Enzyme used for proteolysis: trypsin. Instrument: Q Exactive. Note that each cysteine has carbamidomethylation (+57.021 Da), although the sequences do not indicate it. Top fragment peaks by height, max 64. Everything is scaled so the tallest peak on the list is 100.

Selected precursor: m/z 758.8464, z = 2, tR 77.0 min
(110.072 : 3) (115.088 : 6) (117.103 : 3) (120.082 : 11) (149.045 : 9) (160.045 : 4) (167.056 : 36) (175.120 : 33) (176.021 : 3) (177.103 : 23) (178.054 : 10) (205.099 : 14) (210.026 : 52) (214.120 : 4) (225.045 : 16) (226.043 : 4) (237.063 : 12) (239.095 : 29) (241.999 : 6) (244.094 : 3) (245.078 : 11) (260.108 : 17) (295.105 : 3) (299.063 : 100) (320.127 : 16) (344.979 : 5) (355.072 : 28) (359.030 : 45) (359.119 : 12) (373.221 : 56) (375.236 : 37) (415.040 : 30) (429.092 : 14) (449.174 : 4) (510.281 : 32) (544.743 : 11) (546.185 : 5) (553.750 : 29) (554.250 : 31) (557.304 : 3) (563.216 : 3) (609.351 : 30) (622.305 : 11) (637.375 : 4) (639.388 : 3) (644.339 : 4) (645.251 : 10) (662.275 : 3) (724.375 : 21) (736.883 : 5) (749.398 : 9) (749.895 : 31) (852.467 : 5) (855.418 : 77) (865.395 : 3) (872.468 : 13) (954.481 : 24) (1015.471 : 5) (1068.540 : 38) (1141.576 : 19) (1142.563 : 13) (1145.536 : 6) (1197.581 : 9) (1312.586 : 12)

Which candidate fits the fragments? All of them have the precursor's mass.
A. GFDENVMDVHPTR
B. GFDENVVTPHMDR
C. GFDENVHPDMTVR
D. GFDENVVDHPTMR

A, sequence GFDENVMDVHPTR. Count the b and y ions that match: 15 for A, 11 for B, 12 for C and 11 for D.

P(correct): 0.99
Annotated peaks: 110.072 is imm. H, 120.082 is imm. F, 175.120 is y1, 177.103 is a2, 205.099 is b2, 320.127 is b3, 359.119 is int(DEN), 373.221 is y3, 449.174 is b4, 510.281 is y4, 546.185 is b5-NH3, 563.216 is b5, 609.351 is y5, 645.251 is b6-NH3, 662.275 is b6, 724.375 is y6, 855.418 is y7, 954.481 is y8, 1068.540 is y9, 1197.581 is y10, 1312.586 is y11
Further peaks fit a co-eluting peptide: RTLPEFQPGDTVR [z=2] - 375.236 is y3, 644.339 is y6, 872.468 is b7, 1141.576 is b10